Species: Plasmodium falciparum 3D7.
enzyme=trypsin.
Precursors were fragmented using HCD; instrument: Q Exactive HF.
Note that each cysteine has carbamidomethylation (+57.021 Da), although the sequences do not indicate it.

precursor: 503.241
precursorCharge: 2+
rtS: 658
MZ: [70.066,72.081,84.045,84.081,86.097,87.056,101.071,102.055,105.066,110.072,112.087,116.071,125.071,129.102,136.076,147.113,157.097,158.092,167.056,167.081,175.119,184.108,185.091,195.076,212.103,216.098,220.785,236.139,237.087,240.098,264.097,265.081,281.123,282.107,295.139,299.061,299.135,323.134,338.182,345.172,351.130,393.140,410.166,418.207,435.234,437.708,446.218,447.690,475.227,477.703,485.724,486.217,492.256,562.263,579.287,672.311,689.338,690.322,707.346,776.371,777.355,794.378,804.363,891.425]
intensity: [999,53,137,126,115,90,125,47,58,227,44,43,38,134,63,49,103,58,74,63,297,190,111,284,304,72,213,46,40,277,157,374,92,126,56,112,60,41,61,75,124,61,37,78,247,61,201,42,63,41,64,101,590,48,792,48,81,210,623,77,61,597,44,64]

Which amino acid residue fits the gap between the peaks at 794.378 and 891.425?
For a gap of 97.047, the match is proline (P), with residue mass 97.053.

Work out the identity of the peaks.
70.066: imm(P); 579.287: y(5); 707.346: y(6); 794.378: y(7); 492.256: y(4); 212.103: b(2); 175.119: y(1); 195.076: b(2)-NH3; 435.234: y(3); 690.322: y(6)-NH3; 446.218: y(8)++; 184.108: a(2); 84.045: imm(Q-NH3); 282.107: b(3)-NH3; 101.071: imm(Q); 185.091: internal PS; 157.097: internal PS-CO; 281.123: b(3)-H2O; 87.056: a(1); 689.338: y(6)-H2O; 418.207: y(3)-NH3; 776.371: y(7)-H2O; 345.172: y(6)-H2O++; 216.098: internal SQ; 891.425: y(8); 136.076: imm(Y); 475.227: y(4)-NH3; 167.081: internal PS-H2O; 777.355: y(7)-NH3; 437.708: y(8)-NH3++; 338.182: y(2); 299.135: b(3); 158.092: y(1)-NH3; 562.263: y(5)-NH3; 112.087: imm(R-NH3); 410.166: b(4)-NH3

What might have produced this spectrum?
NPSQSGPYR
Conf.: near certain
Also possible: none found

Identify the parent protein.
Small exported membrane protein 1 (PF3D7_0702400, Q8IC43), residues 29 to 37.

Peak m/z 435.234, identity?
The peak at m/z 435.234 is y(3): the last 3 residues (PYR), charge 1+.

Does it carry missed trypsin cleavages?
Zero missed sites.

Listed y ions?
y1, y2, y3, y4, y5, y6, y7 and y8.